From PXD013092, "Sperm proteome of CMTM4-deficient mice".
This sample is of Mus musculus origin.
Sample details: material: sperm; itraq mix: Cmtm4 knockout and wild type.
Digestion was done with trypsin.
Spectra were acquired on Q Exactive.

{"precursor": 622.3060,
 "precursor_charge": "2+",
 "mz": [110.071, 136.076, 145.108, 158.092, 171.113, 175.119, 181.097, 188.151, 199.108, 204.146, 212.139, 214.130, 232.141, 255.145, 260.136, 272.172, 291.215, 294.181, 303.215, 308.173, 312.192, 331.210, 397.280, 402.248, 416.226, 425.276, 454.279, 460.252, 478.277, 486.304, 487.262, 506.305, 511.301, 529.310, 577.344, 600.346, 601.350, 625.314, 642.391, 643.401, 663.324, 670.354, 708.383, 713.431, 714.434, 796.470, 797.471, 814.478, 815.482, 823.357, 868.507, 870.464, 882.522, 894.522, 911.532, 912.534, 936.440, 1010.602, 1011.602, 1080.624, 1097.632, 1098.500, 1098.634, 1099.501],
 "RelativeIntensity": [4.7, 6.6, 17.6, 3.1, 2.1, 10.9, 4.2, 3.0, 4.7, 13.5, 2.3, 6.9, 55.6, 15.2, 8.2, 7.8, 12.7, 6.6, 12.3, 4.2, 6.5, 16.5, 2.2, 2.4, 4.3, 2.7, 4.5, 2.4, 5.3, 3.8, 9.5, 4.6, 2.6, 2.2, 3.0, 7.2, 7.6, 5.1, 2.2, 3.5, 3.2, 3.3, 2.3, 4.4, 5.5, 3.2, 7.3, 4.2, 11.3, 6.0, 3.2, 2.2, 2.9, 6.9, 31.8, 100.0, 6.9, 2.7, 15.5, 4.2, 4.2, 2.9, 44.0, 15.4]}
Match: [+144.1021]-YIC[+57.0215]SALGC[+57.0215]R
Assignment confidence: good
Calculated monoisotopic mass: 1242.5971 Da
Explained intensity: 10%
Bonds covered: 4 of 8
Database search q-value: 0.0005
Protein: Eukaryotic translation initiation factor 2-alpha kinase 3 (Eif2ak3, Q9Z2B5)
Residues: 210-218
Stretches of unproven order: S4-C8
Assignments: y1 175.119; y6 663.324; y7 823.357; y8 936.440; b1 308.173; y1-NH3 158.092; imm Y 136.076; cleaved tag 145.108